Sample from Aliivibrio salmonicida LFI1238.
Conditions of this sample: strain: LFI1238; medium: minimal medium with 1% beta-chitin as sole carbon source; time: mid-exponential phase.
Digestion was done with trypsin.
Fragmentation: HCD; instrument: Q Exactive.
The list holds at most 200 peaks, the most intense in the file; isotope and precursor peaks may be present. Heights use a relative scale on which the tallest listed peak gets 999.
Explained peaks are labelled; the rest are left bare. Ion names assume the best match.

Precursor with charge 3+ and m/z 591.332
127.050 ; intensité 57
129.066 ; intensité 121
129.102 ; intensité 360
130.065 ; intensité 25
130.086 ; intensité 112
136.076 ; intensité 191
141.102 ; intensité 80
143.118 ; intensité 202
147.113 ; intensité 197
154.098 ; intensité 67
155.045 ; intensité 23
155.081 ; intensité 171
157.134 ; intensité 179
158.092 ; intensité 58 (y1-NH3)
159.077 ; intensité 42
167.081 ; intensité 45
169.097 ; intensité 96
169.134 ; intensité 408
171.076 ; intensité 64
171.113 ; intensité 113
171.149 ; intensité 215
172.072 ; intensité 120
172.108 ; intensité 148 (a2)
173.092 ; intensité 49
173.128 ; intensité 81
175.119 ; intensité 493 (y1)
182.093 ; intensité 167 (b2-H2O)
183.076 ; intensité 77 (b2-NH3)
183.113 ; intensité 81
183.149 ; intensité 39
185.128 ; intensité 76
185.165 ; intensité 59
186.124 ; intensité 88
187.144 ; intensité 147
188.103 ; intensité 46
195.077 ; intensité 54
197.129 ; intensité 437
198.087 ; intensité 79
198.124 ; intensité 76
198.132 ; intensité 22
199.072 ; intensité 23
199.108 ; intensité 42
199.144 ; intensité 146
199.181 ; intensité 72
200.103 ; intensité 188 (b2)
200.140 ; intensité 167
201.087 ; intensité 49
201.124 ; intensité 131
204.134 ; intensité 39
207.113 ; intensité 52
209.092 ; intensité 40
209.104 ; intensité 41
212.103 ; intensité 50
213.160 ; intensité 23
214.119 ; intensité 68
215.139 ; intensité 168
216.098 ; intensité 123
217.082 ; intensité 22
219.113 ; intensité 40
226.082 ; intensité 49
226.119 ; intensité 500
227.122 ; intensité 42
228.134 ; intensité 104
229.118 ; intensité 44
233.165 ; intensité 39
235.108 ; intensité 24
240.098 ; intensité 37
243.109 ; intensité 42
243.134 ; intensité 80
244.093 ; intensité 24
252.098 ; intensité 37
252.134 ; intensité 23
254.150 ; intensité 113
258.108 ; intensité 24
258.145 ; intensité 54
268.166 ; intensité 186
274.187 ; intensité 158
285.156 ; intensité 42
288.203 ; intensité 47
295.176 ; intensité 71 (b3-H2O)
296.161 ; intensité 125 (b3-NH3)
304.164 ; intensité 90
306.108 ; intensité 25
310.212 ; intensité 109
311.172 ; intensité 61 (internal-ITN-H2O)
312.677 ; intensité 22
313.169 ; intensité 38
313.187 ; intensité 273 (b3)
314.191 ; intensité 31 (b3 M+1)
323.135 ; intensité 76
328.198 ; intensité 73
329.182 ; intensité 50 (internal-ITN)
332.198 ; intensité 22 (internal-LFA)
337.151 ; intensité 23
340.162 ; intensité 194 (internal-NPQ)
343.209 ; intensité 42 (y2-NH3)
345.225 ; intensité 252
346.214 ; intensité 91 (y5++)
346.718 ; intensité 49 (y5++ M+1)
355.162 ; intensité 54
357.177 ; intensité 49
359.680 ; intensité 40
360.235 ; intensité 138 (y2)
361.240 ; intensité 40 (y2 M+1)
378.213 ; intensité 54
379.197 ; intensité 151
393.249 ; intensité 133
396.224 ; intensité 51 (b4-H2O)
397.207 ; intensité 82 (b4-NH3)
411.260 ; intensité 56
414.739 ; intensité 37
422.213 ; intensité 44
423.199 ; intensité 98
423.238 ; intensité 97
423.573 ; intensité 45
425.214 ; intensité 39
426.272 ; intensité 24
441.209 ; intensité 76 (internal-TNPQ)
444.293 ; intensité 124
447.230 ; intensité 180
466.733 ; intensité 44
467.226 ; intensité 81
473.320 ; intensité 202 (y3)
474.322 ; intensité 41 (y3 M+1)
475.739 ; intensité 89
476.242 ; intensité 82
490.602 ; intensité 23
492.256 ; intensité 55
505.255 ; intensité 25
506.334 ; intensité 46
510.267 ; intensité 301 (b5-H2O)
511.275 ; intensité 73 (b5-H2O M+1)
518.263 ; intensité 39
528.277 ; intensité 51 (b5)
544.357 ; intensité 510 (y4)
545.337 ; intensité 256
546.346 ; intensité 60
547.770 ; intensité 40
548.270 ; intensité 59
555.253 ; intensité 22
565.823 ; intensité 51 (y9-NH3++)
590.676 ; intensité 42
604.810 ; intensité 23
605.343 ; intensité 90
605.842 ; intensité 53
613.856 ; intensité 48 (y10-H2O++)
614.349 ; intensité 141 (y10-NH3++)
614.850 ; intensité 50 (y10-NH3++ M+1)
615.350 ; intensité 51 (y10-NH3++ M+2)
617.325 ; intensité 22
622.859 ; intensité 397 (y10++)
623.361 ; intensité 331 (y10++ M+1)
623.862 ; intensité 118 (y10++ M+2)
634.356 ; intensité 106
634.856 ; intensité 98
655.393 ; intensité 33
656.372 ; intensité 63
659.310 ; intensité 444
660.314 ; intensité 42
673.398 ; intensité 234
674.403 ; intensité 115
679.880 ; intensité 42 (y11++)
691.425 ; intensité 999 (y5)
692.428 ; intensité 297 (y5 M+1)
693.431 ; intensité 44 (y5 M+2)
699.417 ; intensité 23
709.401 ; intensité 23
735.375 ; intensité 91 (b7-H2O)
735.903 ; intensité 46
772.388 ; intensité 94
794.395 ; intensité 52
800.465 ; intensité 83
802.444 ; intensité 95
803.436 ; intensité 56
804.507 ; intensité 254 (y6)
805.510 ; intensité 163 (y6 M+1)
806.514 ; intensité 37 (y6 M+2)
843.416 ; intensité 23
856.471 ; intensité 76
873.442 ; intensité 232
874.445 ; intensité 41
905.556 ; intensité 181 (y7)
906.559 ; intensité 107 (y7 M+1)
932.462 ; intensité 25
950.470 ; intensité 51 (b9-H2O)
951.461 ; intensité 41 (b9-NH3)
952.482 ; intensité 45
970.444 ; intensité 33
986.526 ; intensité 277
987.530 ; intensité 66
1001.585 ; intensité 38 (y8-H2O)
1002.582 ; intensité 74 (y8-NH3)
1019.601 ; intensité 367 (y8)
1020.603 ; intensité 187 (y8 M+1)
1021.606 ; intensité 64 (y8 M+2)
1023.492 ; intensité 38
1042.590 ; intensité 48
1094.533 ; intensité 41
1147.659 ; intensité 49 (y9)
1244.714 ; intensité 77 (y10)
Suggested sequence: QAITNPQNTLFAIK(+57.02)R, probability 90%
Molecular formula: C78H130N24O23; Cleavages seen: 13 of 14; Source protein: Chaperone protein DnaK (dnaK, B6EKA1); Protein's organism: Aliivibrio salmonicida; Measured neutral mass: 1770.974 Da